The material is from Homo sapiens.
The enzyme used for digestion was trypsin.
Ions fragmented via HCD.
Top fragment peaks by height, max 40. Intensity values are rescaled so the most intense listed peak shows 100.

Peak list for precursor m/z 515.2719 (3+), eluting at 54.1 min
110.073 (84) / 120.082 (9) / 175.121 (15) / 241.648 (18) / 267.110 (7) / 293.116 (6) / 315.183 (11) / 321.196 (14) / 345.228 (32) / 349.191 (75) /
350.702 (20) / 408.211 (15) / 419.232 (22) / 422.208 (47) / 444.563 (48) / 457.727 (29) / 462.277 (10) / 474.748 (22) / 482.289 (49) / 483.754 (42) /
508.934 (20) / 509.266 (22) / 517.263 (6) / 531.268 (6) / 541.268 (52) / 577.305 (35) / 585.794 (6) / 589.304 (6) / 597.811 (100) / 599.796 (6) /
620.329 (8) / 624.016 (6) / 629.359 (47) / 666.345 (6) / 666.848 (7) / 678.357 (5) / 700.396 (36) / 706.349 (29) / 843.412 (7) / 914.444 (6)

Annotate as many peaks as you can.
175.121: y(1), 345.228: y(3), 482.289: y(4), 241.648: y(4)^2, 629.359: y(5), 315.183: y(5)^2, 700.396: y(6), 350.702: y(6)^2, 419.232: y(7)^2, 483.754: y(8)^2, 541.268: y(9)^2, 597.811: y(10)^2, 666.345: y(11)^2, 444.563: y(11)^3, 474.748: y(8)-H2O^2, 267.110: int. EH, 110.073: immonium H, 120.082: immonium F, 666.848: y(11)^2 13C

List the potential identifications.
LVHLDEHAFHGLR (prob. 0.90)